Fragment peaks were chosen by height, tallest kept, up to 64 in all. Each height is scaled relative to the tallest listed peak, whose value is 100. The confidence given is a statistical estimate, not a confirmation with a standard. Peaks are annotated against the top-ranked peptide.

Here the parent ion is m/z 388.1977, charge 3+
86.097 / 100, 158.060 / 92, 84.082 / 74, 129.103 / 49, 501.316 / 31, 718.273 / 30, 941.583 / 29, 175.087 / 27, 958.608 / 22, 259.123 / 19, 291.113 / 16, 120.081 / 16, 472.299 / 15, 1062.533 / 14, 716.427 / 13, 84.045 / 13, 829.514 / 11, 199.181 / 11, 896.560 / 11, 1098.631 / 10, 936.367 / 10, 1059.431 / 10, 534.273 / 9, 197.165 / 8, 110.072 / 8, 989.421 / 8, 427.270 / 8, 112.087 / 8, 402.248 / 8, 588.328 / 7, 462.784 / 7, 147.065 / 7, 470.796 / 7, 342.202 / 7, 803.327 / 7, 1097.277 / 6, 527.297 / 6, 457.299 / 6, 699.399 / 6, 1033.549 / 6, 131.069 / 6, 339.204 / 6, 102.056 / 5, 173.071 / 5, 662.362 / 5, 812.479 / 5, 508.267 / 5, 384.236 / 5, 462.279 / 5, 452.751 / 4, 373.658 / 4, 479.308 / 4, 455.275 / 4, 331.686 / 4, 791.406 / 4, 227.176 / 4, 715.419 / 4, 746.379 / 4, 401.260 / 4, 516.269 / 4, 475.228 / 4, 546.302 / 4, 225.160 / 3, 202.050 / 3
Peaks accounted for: 534.273 y(4), 662.362 y(5) +K, 331.686 y(5)++, 791.406 y(6) +E, 452.751 y(7)++ +L, 1033.549 y(8) +E, 516.269 y(4)-H2O, 259.123 y(4)-NH3++, 508.267 y(8)-H2O++, 102.056 a(1), 84.045 imm(E-H2O), 84.082 imm(K-NH3), 86.097 imm(L/I), 112.087 imm(R-NH3)
ID: EELEKMREV (0.90) or EELERVKME (0.05)
The fragments do not clearly separate these candidates.
Modified residues: none
Calculated mass: 1161.5700 Da
Error: +1.1 ppm
Intensity explained: 30%
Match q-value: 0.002
Observed mass: 1161.571 Da
Residues whose order the peaks leave open: M6-V9

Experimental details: Derived from Homo sapiens. The workflow contained no protease digestion step. The mass spectrometer used for acquisition was orbitrap.